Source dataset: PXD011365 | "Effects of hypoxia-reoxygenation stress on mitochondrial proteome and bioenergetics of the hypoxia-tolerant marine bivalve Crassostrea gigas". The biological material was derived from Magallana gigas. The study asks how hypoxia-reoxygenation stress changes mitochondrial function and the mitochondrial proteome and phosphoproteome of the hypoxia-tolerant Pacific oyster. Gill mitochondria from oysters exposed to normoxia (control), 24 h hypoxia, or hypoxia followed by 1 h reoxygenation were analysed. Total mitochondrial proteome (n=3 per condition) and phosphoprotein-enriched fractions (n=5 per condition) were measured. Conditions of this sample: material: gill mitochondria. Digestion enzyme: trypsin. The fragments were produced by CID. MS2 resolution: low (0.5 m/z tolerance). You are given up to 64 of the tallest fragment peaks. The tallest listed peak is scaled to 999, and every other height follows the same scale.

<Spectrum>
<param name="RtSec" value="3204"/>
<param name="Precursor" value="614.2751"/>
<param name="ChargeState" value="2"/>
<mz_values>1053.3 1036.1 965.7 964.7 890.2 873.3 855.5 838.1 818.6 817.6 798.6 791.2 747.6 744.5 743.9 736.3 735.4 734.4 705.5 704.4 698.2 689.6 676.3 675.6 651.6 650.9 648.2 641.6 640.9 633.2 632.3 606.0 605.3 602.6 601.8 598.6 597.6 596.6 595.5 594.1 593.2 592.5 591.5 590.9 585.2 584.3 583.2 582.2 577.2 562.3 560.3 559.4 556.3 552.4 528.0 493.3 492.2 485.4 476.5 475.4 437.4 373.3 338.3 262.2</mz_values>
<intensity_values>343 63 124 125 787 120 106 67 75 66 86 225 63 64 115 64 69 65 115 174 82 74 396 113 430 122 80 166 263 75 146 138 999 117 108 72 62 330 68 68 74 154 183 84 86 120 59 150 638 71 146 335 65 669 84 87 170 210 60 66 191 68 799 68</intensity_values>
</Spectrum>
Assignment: [Gln->pyro-Glu]-QFNGM[Oxidation]VDVYR
Posterior probability: 99%
Modifications: cyclisation to pyroglutamate on the N-terminus and oxidation on M5
Precursor error: -2.7 ppm
Cleavages seen: 7 of 9
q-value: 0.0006
Neutral mass: 1226.536 Da
Order not fixed by the main ion series: Q1-F2, G4-M5
Annotation: p-18(2+) at 605.3, y2 at 338.3, b8 at 890.2, y4 at 552.4, b5 at 577.2, y5 at 651.6, b6 at 676.3, b9 at 1053.3, b7 at 791.2, y8(2+) at 485.4, y3 at 437.4, b8-17 at 873.3, y7 at 855.5, a6 at 648.2, b3 at 373.3